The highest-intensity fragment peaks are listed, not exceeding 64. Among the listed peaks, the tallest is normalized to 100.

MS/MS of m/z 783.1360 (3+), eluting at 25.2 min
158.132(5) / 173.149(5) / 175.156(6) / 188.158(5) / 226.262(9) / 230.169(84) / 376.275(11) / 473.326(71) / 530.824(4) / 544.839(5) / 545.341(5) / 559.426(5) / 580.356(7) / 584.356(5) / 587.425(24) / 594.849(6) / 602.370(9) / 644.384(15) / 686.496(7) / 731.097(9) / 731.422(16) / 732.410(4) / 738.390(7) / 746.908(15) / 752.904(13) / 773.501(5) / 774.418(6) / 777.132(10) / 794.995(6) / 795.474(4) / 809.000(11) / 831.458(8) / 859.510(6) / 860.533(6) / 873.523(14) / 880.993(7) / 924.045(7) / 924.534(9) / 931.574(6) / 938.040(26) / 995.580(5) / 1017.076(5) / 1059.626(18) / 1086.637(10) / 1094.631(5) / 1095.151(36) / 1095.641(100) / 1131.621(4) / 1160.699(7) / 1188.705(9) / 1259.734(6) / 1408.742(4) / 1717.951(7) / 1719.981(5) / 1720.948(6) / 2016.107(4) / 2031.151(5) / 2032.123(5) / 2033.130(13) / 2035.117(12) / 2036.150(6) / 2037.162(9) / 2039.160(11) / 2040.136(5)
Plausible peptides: {"[TMT6plex]-K[TMT6plex]VSSAEGAAK[TMT6plex]EEPK[TMT6plex]": "99%"}
Modifications: a TMT 6/10/11-plex tag on the N-terminus, a TMT 6/10/11-plex tag on K1, a TMT 6/10/11-plex tag on K10 and a TMT 6/10/11-plex tag on K14
Molecular formula: C92[13C]16H183N21[15N]4O31
Calculated monoisotopic mass: 2346.3930 Da
Matched intensity: 45%
Protein: Non-histone chromosomal protein HMG-14 (HMGN1, P05114)
Residues: 5-18
Precursor neutral mass: 2346.386 Da
Stretches of unproven order: S3-E6, G7-A8
Fragment assignments:
| m/z | ion |
|---|---|
| 230.169 | intact tag |
| 473.326 | y(2) |
| 938.040 | b(12)^2 |
| 587.425 | b(1) |
| 644.384 | y(8)^2 |
| 873.523 | b(11)^2 |
| 809.000 | b(10)^2 |
| 376.275 | y(1) |
| 777.132 | p-18^3 |
| 602.370 | y(3) |
| 1188.705 | b(8) |
| 831.458 | y(12)^2 |
| 686.496 | b(2) |
| 880.993 | y(13)^2 |
| 580.356 | y(6)^2 |
| 1160.699 | a(8) |
| 1259.734 | b(9) |
| 594.849 | b(8)^2 |
| 545.341 | y(5)^2 13C |
| 584.356 | y(3)-18 |
| 544.839 | y(5)^2 |
| 559.426 | a(1) |
| 530.824 | b(6)^2 |

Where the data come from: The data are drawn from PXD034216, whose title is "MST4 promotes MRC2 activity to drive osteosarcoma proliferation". Sample from Homo sapiens. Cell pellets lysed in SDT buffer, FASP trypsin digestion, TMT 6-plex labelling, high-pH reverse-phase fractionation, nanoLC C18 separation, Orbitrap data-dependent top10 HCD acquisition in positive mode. The sample: strain: SaOS-2; material: osteosarcoma cells; tmt mix: MST4 overexpression and empty vector control, three replicates each. Protease: trypsin. Spectra were recorded on Orbitrap Fusion using HCD fragmentation.